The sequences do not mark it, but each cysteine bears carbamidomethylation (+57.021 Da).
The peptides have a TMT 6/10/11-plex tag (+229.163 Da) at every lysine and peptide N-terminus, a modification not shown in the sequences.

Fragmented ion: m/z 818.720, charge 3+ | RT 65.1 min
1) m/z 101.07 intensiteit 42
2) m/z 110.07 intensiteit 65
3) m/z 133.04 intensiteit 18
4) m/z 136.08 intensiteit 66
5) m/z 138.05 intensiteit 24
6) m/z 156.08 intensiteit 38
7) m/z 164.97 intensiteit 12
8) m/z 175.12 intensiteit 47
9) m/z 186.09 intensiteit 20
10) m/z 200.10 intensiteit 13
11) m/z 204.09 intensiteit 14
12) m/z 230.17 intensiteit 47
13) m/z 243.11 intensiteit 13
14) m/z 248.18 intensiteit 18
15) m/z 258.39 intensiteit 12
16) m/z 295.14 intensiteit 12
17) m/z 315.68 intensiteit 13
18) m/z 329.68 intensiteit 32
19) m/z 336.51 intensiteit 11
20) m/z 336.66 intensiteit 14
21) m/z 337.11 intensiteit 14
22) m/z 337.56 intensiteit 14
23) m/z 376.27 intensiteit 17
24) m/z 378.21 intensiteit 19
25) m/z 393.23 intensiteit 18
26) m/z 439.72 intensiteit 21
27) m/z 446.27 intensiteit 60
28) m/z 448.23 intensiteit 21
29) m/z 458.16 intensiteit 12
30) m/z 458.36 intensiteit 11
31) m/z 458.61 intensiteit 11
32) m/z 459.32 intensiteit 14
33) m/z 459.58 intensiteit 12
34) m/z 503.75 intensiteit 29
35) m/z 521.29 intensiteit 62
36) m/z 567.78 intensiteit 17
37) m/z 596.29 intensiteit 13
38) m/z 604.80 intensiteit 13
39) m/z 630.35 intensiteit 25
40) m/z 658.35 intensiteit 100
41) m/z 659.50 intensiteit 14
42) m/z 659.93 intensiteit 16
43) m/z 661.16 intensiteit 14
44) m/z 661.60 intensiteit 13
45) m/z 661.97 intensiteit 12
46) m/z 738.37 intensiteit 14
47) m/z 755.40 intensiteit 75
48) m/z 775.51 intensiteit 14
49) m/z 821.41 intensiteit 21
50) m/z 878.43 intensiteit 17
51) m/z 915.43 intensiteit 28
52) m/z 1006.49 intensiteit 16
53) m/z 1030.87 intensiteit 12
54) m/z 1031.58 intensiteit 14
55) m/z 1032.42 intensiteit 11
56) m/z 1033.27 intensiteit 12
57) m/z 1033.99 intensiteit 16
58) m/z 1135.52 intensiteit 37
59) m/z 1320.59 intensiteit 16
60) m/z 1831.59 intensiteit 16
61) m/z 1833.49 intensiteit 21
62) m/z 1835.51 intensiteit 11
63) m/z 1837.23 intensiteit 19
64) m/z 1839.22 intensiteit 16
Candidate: YQHYGQQGQGYCPPDTAVR (confidence 99%)
PTMs: only the fixed ones
Calculated mass: 2453.1385 Da
Explained intensity: 63%
Bonds covered: 13 of 18
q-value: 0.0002
From protein: Retinoic acid-induced protein 1 (Rai1, Q61818)
Taxon: Mus musculus
Measured neutral mass: 2453.138 Da
Order not fixed by the main ion series: G10-Y11, P13-D15, T16-V18
Peak identities: 101.07 Imm-Q; 110.07 Imm-H; 133.04 Imm-C(cam); 136.08 Imm-Y; 175.12 y1; 186.09 GQ internal; 230.17 whole tag; 243.11 GQG internal; 329.68 b3(2+); 378.21 y7(2+); 393.23 b1; 439.72 b5(2+); 446.27 y4; 503.75 b6(2+); 521.29 b2; 567.78 b7(2+); 596.29 b8(2+); 630.35 a3; 658.35 b3; 738.37 y7-NH3; 755.40 y7; 821.41 b4; 878.43 b5; 915.43 y8; 1006.49 b6; 1135.52 y10; 1320.59 y12

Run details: The sample was obtained from Mus musculus. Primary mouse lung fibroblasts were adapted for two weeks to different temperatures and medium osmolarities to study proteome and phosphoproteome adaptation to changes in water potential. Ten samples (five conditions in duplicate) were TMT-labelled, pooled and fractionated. Lysis in urea, Lys-C/trypsin digestion, TMT10plex labelling, pooled, basic pH reverse-phase fractionation into 18 fractions, nanoLC-MS/MS on Q Exactive Plus, data-dependent acquisition. Sample details: material: primary lung fibroblasts; tmt channels: control, hypoosmotic, hyperosmotic, low temperature, high temperature (duplicates) mixed in one run. Digest: trypsin. Fragmentation was done with HCD.